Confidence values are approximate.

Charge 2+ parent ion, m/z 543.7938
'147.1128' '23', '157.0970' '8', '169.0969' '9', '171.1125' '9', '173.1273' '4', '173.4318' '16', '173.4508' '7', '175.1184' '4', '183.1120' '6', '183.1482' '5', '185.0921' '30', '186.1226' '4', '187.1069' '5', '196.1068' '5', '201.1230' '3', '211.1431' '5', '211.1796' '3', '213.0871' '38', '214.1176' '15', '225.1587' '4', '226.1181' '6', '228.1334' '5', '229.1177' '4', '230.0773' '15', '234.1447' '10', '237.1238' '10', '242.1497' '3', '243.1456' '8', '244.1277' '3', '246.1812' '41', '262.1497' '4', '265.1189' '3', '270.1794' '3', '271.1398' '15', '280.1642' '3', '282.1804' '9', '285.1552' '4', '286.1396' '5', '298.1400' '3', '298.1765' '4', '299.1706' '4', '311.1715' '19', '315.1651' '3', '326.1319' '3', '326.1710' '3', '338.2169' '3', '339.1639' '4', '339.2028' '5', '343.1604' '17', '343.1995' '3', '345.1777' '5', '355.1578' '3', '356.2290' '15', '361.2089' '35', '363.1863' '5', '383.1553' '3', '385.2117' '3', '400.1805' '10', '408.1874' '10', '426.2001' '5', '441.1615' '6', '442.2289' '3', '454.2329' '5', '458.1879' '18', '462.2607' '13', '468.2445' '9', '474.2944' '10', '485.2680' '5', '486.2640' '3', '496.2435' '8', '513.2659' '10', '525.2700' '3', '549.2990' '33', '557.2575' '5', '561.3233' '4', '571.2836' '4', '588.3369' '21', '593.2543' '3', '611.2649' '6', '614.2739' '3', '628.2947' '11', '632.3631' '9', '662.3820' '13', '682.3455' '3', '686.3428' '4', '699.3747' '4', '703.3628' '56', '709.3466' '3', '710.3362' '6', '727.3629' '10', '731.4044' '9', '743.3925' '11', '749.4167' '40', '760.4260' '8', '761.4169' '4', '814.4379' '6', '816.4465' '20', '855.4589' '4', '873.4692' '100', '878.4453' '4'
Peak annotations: 147.1128 (y1), 246.1812 (y2), 361.2089 (y3), 474.2944 (y4), 588.3369 (y5), 703.3628 (y6), 816.4465 (y7), 873.4692 (y8), 214.1176 (b3), 271.1398 (b4), 343.1995 (y3-H2O), 686.3428 (y6-NH3), 855.4589 (y8-H2O), 196.1068 (b3-H2O), 709.3466 (b8-NH3), 186.1226 (a3), 243.1456 (a4), 270.1794 (int. VGL), 286.1396 (int. GLD), 343.1604 (int. LDN), 385.2117 (int. VGLD), 400.1805 (int. GLDN), 442.2289 (int. NIDV), 458.1879 (int. DNID)
Interpretation: GGVGLDNIDVK, firm
Precursor mass error: +1.2 ppm; Bonds covered: 8 of 10; From protein: D-3-phosphoglycerate dehydrogenase (serA, Q18AJ3); Protein positions: 73-83; Organism: Clostridioides difficile; Observed mass: 1085.573 Da

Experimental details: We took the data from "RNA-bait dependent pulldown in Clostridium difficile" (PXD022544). Organism(s): Clostridioides difficile 630. Experimental condition: strain: 630; material: cell lysate; extract: RNA-bait pull-down eluate (streptavidin beads). Cleaved with trypsin. The instrument was Orbitrap Fusion, and the fragmentation method was HCD.